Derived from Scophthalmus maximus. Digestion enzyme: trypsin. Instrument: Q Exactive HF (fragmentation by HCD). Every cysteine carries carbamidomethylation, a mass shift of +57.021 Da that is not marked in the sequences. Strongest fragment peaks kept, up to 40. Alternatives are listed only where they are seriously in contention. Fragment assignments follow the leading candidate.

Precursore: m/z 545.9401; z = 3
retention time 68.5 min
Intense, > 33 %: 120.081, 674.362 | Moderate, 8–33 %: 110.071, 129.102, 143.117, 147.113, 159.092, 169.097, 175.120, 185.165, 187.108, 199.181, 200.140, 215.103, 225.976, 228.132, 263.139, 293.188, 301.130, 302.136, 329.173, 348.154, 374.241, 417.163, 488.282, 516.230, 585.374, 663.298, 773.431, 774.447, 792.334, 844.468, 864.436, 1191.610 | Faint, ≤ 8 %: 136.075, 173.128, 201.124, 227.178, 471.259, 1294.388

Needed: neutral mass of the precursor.
Using (m/z − 1.00728) × 3, the mass is 1634.798 Da.

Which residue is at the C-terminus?
Lysine, symbol K.

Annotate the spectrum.
147.113  y1 +K
374.241  y3 +NL
488.282  y4 +N
674.362  y5 +W
773.431  y6 +V
844.468  y7 +A
1191.610  y10 +AFE
215.103  b2 +VD
516.230  b5 +TEA
663.298  b6 +F
792.334  b7 +E
129.102  y1-18
471.259  y4-17
329.173  y5-17^2
187.108  a2
200.140  int NL-28
228.132  int NL
301.130  int WN
302.136  int TEA
348.154  int EAF
417.163  int DTEA
120.081  imm. F
159.092  imm. W

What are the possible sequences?
VDTEAFEAVWNNLK (prob. 99%)

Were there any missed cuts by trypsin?
Zero missed sites.

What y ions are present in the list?
y1, y3, y4, y5, y6, y7 and y10.

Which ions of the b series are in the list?
b2, b5, b6 and b7.

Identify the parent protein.
Phosphodiesterase (SMAX5B_020924, A0A2U9CXA0), residues 912 to 925 (shared; other genes: 2).